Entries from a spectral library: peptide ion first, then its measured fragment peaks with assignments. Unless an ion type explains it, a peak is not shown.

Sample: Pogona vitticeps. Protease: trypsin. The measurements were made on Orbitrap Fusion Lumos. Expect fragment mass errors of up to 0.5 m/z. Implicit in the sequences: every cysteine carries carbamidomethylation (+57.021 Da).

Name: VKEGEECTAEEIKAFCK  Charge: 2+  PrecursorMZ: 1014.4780
307.20|63 [y2]
454.31|51 [y3]
525.29|63 [y4]
653.41|73 [y5]
766.49|47 [y6]
836.62|49 [y14 2+]
895.52|48 [y7]
941.67|44 [b16 2+]
987.39|37 [b9-NH3]
1024.57|59 [y8]
1095.65|84 [y9]
1196.62|73 [y10]
1244.49|36 [b11-H2O]
1262.51|81 [b11]
1347.60|47 [a12]
1356.66|100 [y11]
1375.65|80 [b12]
1486.67|84 [b13-NH3]
1556.77|37 [b14-H2O]
1574.76|54 [b14]
1721.82|62 [b15]
Confidence: 0.98

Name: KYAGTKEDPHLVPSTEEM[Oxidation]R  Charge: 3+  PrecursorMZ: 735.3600
447.32|13 [b8 2+ or b12 3+]
564.57|14 [b10 2+]
620.98|28 [b11 2+]
656.59|67 [y11 2+]
670.39|40 [b12 2+]
714.03|16 [y12 2+]
768.52|7 [y6]
865.43|79 [y7]
875.52|9 [b8-H2O]
893.51|100 [b8]
921.62|8 [y16 2+]
942.20|8 [b17 2+]
964.44|31 [y8]
1006.73|7 [b18-H2O 2+]
1038.74|10 [y18 2+]
1077.54|24 [y9]
1311.66|6 [y11]
Confidence: 0.99